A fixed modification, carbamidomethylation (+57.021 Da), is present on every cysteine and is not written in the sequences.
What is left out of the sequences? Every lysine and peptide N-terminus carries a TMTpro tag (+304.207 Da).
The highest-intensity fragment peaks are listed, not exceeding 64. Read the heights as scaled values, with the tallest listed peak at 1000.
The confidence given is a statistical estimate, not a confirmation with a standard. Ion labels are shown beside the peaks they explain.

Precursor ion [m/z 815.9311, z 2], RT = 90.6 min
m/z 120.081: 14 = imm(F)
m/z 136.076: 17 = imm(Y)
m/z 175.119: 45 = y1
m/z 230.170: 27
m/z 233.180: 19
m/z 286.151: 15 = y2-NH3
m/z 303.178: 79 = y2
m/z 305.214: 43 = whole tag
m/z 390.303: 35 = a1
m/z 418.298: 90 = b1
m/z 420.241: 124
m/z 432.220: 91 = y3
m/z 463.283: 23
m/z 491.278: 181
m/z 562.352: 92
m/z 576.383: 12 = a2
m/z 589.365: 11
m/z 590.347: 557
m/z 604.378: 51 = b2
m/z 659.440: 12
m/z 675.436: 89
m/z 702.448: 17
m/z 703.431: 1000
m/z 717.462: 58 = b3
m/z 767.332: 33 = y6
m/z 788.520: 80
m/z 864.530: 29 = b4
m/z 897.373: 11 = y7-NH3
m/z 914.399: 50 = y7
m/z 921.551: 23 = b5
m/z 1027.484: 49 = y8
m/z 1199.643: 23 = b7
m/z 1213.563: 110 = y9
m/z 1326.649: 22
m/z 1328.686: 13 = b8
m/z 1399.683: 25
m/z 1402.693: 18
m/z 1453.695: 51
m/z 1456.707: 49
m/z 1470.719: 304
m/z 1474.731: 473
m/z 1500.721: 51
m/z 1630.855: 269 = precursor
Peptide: LWLFGYDEQR (99%)
Modified residues: only the fixed ones; Chemical formula: C71[13C]7H112N16[15N]2O20; Calculated mass: 1629.8476 Da; Precursor mass error: +0.0 ppm; Intensity explained: 26%; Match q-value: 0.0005; Taxon: Rattus norvegicus; Measured neutral mass: 1629.848 Da

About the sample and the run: Source species: Rattus norvegicus. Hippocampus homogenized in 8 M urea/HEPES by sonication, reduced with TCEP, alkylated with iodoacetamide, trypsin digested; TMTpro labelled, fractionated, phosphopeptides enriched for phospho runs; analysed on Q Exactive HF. The sample: material: hippocampus; time: aged (70 weeks old at start); tmt mix: ethanol gavage and water gavage rats; fraction: 5. Enzymatic digestion was performed using trypsin. These spectra were measured on Q Exactive HF.